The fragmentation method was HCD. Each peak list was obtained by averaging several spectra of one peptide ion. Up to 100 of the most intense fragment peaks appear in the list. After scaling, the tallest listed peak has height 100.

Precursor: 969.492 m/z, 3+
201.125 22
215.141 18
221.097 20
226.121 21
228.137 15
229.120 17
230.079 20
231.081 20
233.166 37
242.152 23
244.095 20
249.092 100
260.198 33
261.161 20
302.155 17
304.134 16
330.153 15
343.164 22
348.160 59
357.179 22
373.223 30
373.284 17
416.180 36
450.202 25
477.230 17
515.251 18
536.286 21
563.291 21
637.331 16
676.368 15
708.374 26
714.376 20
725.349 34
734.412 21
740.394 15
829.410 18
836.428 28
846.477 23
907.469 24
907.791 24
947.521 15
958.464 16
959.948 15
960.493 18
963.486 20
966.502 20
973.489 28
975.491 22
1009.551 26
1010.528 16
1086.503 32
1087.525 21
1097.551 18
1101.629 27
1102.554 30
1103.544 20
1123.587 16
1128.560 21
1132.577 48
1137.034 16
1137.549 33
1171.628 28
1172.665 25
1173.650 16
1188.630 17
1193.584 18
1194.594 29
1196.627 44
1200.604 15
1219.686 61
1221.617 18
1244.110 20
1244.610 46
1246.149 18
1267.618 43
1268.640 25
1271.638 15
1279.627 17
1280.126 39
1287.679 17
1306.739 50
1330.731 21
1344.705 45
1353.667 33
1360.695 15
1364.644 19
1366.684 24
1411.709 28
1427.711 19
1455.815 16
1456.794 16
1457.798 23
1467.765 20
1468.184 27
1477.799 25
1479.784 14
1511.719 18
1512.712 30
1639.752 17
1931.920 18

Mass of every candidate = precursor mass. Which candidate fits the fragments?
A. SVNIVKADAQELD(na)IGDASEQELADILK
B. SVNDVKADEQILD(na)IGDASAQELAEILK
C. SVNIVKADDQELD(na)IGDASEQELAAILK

Option B.

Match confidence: very high, 99%
Fragment annotation:
244.095  int. GDA
260.198  y2
357.179  int. IGDA
373.284  y3
416.180  b4
515.251  b5
714.376  b7
725.349  b13^2+
829.410  b8
907.469  y25^3+
907.791  y25^3+ 13C
958.464  b9
963.486  precursor-H2O^3+
966.502  y18-NH3^2+
1086.503  b10
1101.629  y10
1123.587  y21-H2O^2+
1132.577  y21^2+
1172.665  y11
1173.650  y11 13C
1194.594  b23-NH3^2+
1196.627  y22^2+
1246.149  y23^2+
1267.618  b24^2+
1287.679  y12
1344.705  y13
1360.695  y25^2+
1457.798  y14